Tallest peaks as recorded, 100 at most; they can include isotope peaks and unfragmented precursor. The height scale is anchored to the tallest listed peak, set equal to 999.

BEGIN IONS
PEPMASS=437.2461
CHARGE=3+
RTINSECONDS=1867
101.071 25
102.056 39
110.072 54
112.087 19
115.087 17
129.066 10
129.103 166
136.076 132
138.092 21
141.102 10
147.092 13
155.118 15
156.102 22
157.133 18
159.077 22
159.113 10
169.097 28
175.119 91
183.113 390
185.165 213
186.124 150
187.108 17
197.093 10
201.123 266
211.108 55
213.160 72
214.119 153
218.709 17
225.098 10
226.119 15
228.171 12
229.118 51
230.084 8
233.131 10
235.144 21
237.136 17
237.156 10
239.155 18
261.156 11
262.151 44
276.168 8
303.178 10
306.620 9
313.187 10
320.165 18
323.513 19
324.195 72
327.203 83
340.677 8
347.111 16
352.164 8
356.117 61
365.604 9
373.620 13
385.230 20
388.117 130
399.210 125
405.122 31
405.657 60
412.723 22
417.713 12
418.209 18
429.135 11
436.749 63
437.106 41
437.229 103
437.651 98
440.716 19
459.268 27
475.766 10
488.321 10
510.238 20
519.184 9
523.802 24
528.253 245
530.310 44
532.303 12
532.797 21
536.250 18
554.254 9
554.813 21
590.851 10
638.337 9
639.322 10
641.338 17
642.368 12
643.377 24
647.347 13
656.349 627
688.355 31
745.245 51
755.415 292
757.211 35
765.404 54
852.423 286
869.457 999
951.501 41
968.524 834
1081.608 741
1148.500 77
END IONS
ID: EVLVNVKEHSR
Reliability: 0.99
Mass error: +1.1 ppm | Matched intensity: 71% | Cleavages seen: 10 of 10
Interpreted peaks:
ion	m/z
y7	869.457
y8	968.524
y9	1081.608
y5	656.349
y6	755.415
y7-NH3	852.423
a2	201.123
y4	528.253
int(VL-CO)	185.165
int(VN)	214.119
int(VN-CO)	186.124
y3	399.210
y1	175.119
int(LVN)	327.203
int(VL)	213.160
b3-H2O	324.195
b2-H2O	211.108
immonium H	110.072
b2	229.118
y2	262.151
y8-NH3	951.501
a1	102.056
y9-NH3²⁺	532.797
y4-H2O	510.238
y8³⁺	323.513
immonium R-NH3	112.087
y5-NH3²⁺	320.165
y9-H2O²⁺	532.303
int(VK)	228.171
y10²⁺	590.851
int(HS)	225.098
int(VNV)	313.187
y5-NH3	639.322
y8-H2O²⁺	475.766
y5-H2O	638.337

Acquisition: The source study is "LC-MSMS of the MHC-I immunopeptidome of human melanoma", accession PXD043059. Sample species: Homo sapiens. The sample: extract: MHC class I immunoprecipitated peptides. No protease was used to prepare these peptides. Spectra were acquired on orbitrap.